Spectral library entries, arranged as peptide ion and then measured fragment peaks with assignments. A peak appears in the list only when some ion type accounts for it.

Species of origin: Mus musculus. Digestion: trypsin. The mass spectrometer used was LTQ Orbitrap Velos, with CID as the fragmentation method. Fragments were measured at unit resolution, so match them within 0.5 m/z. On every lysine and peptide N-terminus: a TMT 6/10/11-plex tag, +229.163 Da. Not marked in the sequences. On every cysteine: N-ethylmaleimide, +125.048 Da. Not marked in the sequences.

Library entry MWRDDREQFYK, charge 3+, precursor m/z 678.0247
m/z 376.4; y 22; ann y1
m/z 467.4; y 37; ann b5^2
m/z 545.5; y 38; ann b6^2
m/z 550.6; y 343; ann y6^2
m/z 608.1; y 999; ann y7^2
m/z 610.0; y 21; ann b7^2
m/z 672.4; y 655; ann prec-H2O^3
m/z 801.3; y 24; ann b4-NH3
m/z 814.5; y 20; ann y4
m/z 818.4; y 284; ann b4
m/z 819.4; y 164; ann b4 iso1
m/z 933.4; y 74; ann b5
m/z 934.5; y 52; ann b5 iso1
m/z 943.5; y 35; ann y5
m/z 944.5; y 27; ann y5 iso1
Confidence: 0.99

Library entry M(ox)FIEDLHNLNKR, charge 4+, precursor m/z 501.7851
m/z 337.7; y 418; ann y6^3
m/z 375.4; y 999; ann y7^3
m/z 437.4; y 519; ann y5^2
m/z 524.3; y 293; ann b2
m/z 525.3; y 91; ann b2 iso1
m/z 562.3; y 137; ann y7^2
m/z 619.8; y 275; ann y8^2
m/z 637.3; y 125; ann b3
m/z 638.4; y 50; ann b3 iso1
m/z 684.6; y 924; ann y9^2
m/z 881.4; y 232; ann b5
m/z 882.4; y 101; ann b5 iso1
Confidence: 0.99

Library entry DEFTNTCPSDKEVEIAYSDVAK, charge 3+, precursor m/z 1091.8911
m/z 447.4; y 94; ann y2
m/z 474.2; y 87; ann b2
m/z 546.4; y 285; ann y3
m/z 547.4; y 74; ann y3 iso1
m/z 661.5; y 66; ann y4
m/z 748.4; y 151; ann y5
m/z 836.4; y 64; ann b5
m/z 905.7; y 999; ann y12^2
m/z 911.5; y 355; ann y6 or b11^2
m/z 937.5; y 87; ann b6
m/z 976.2; y 411; ann b12^2
m/z 982.5; y 294; ann y7
m/z 983.5; y 158; ann y7 iso1
m/z 1025.7; y 302; ann b13^2
m/z 1055.0; y 116; ann y15^2
m/z 1146.8; y 444; ann b15^2
m/z 1165.5; y 104; ann b7
m/z 1166.5; y 85; ann b7 iso1
m/z 1169.5; y 158; ann y16^2
m/z 1182.4; y 540; ann b16^2
m/z 1219.8; y 109; ann y17^2
m/z 1224.6; y 153; ann y9
m/z 1225.6; y 106; ann y9 iso1
m/z 1263.9; y 232; ann b17^2
m/z 1298.3; y 64; ann b18-H2O^2
m/z 1307.3; y 77; ann b18^2
m/z 1323.6; y 85; ann y10
m/z 1355.8; y 85; ann b19-H2O^2
m/z 1364.9; y 591; ann b19^2
m/z 1400.9; y 194; ann y20^2
m/z 1449.9; y 159; ann b21^2
m/z 1464.5; y 390; ann b10
m/z 1465.6; y 550; ann y21^2
Confidence: 0.99